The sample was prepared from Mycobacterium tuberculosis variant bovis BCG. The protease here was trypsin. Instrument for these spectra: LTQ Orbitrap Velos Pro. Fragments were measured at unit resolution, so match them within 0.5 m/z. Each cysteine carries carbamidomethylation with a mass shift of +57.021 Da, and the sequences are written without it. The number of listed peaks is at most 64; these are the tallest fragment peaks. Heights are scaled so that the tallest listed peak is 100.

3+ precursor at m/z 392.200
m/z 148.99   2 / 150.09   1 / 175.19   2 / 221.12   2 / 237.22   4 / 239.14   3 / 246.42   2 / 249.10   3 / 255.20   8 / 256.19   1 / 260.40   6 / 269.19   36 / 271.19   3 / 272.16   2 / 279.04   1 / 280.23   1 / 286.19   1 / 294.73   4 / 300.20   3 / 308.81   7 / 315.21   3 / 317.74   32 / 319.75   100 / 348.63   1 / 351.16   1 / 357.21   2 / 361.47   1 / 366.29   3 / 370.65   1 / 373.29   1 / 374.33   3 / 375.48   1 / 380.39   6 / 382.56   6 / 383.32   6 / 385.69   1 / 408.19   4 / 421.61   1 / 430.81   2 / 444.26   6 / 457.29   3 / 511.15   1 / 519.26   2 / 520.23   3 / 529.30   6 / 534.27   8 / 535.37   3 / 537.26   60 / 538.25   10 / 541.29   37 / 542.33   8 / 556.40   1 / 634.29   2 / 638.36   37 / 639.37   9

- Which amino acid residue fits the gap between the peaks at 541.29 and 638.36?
  The residue matching the gap of 97.07 is proline (P), residue mass 97.05.

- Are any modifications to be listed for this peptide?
  No, there is none to report.

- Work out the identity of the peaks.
  315.21 y3 +APK; 444.26 y4 +E; 541.29 y5 +P; 271.19 y5++; 638.36 y6 +P; 319.75 y6++; 237.22 b2 +VH; 408.19 b4 +NG; 537.26 b5 +E; 269.19 b5++; 317.74 b6++ +P; 366.29 b7++ +P; 520.23 b5-NH3; 542.33 y5 isotope; 639.37 y6 isotope

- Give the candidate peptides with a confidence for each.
  VHNGEPPEAPK
Match probability: 99%

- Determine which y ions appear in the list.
  y3, y4, y5 and y6.

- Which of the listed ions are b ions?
  b2, b4, b5, b6 and b7.